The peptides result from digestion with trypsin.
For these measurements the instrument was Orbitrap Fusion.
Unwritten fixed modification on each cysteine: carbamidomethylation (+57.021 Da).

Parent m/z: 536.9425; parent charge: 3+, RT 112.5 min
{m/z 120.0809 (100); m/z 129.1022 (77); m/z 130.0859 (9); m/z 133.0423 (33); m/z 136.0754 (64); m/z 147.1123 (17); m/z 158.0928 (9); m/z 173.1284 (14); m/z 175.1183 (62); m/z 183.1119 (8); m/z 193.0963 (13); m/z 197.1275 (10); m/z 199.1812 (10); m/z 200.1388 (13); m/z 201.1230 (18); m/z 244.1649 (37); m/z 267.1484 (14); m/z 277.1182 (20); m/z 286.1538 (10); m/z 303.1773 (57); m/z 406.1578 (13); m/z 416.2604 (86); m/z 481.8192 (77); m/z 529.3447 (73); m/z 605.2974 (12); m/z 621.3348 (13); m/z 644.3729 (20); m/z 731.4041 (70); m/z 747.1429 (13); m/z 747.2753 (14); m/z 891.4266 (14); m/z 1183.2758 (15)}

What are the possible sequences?
AKFEELCSDLIQR - near certain, 99%

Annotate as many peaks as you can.
120.0809 imm. F, 133.0423 imm. C(cam), 158.0928 y1-NH3, 175.1183 y1, 183.1119 b2-NH3, 200.1388 b2, 277.1182 internal FE, 286.1538 y2-NH3, 303.1773 y2, 406.1578 internal FEE, 416.2604 y3, 529.3447 y4, 605.2974 b5, 644.3729 y5, 731.4041 y6, 891.4266 y7

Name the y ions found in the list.
y1, y2, y3, y4, y5, y6 and y7.

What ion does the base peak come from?
The ion at m/z 120.0809 is imm. F, corresponding to the immonium ion of phenylalanine.

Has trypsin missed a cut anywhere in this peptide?
Missed cleavage count: 1; located after K2.